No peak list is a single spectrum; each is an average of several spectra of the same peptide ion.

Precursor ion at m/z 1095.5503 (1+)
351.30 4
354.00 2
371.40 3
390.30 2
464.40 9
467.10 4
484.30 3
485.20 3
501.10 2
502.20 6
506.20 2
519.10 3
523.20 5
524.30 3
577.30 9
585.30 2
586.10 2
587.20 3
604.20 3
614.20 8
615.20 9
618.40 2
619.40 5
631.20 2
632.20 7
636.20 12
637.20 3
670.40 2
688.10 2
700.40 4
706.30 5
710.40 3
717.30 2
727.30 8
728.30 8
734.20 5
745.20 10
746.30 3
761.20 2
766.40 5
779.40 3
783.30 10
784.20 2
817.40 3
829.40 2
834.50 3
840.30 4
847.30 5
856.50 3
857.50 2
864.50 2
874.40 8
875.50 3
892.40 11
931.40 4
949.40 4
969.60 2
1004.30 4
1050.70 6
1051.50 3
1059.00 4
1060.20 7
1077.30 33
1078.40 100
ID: C(cam)TQELLFGK (0.99)
Modifications: carbamidomethylation on C1 | Intensity explained: 49% | Source protein: Aspartate aminotransferase (aspC, P00509) | Residues: 77-85 | Species: Escherichia coli | Residues whose order the peaks leave open: C1-E4, G8-K9
Peak labels: 577.30: y5, 614.20: b5-H2O, 615.20: b5-NH3, 727.30: b6-H2O, 728.30: b6-NH3, 745.20: b6, 746.30: b6 13C, 892.40: b7, 1077.30: p-H2O, 1078.40: p-NH3

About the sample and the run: Species sampled: Escherichia coli. Dissociation method: CID. Expect fragment mass errors of up to 0.5 m/z.